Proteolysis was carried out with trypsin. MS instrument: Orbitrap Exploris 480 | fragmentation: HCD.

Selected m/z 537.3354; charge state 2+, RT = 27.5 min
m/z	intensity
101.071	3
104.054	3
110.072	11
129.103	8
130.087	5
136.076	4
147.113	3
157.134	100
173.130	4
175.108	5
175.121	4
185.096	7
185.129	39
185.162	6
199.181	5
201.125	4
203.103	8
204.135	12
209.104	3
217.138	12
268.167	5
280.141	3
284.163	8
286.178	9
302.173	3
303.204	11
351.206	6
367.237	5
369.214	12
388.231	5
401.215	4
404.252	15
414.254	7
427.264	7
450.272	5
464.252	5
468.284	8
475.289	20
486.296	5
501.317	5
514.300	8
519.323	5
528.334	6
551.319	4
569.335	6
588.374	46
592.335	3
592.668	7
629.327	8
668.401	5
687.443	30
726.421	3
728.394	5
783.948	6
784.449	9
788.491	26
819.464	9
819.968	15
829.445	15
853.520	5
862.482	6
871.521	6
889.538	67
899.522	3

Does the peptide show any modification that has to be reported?
Modifications to report: none.

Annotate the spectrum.
147.113 y1 +K | 204.135 y2 +G | 303.204 y3 +V | 404.252 y4 +T | 475.289 y5 +A | 588.374 y6 +L | 687.443 y7 +V | 788.491 y8 +T | 889.538 y9 +T | 185.129 b2 +AI | 286.178 b3 +T | 486.296 b5 +TV | 129.103 y1-H2O | 130.087 y1-NH3 | 871.521 y9-H2O | 268.167 b3-H2O | 369.214 b4-H2O | 468.284 b5-H2O | 157.134 a2 | 528.334 p-H2O++ | 173.130 int. TV-CO | 175.108 int. TT-CO | 201.125 int. TV | 203.103 int. TT | 284.163 int. TTV-H2O | 302.173 int. TTV

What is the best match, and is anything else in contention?
1) AITTVLATVGK (99%)

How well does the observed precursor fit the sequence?
Calc. m/z 537.3319, error +6.5 ppm.

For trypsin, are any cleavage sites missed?
No site was missed.